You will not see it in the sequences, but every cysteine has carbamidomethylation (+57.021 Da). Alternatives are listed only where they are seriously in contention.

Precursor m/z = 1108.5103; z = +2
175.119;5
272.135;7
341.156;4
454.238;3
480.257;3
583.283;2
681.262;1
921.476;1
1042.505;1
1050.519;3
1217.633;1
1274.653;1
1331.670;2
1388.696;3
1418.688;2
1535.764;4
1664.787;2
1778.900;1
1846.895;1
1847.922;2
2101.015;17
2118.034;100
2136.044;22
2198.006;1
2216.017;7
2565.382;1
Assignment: RDS[+79.9663]LEFGGGGPAAALQEYAAR, 98%
Formula: C92H143N28O34P
Monoisotopic mass: 2215.0059 Da
Precursor error: +0.1 ppm
Explained intensity: 24%
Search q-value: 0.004
Precursor neutral mass: 2215.006 Da
Residues whose order the peaks leave open: R1-D2, S3-E5, G10-A13, A14-E17, Y18-A20
Fragment ions:
mz,ion
2216.017,p+
272.135,b2+
175.119,y1+
1535.764,y16+
341.156,b3-H3PO4+
454.238,b4-H3PO4+
480.257,y4+
1388.696,y15+
583.283,b5-H3PO4+
1331.670,y14+
681.262,b5+
921.476,y8+
1217.633,y12+
1846.895,y19-H3PO4+
1274.653,y13+

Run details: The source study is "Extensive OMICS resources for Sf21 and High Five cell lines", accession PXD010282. Species listed for the study: Spodoptera frugiperda and Trichoplusia ni. Conditions of this sample: strain: Sf21; material: cells; extract: tryptic peptides, high pH reversed-phase prefractionated; method: MaxQuant Andromeda peak list, HCD FTMS. Protein cleavage by trypsin. These are deconvoluted peaks, so an ion of higher charge, the precursor included, can appear at its 1+ m/z.